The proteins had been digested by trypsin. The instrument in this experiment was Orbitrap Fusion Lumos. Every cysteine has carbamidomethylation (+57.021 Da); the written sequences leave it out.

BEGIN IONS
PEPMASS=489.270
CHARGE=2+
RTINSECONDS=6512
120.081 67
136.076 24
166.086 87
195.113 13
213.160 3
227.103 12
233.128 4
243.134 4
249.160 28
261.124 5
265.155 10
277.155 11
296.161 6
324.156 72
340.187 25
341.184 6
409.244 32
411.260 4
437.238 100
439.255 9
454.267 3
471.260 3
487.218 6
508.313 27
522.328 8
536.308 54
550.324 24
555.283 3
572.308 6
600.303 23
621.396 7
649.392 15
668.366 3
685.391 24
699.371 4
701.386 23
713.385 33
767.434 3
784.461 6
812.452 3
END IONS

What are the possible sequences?
IYPPELVF, very high

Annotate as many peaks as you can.
* 166.086 = y1 +F
* 265.155 = y2 +V
* 701.386 = y6
* 277.155 = b2 +IY
* 471.260 = b4 +PP
* 600.303 = b5 +E
* 713.385 = b6 +L
* 812.452 = b7 +V
* 249.160 = a2
* 572.308 = a5
* 685.391 = a6
* 784.461 = a7
* 324.156 = int PPE
* 340.187 = int PEL
* 437.238 = int PPEL
* 439.255 = int PELV
* 487.218 = int YPPE
* 536.308 = int PPELV
* 120.081 = imm(F)
* 136.076 = imm(Y)

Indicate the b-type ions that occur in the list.
b2, b4, b5, b6 and b7.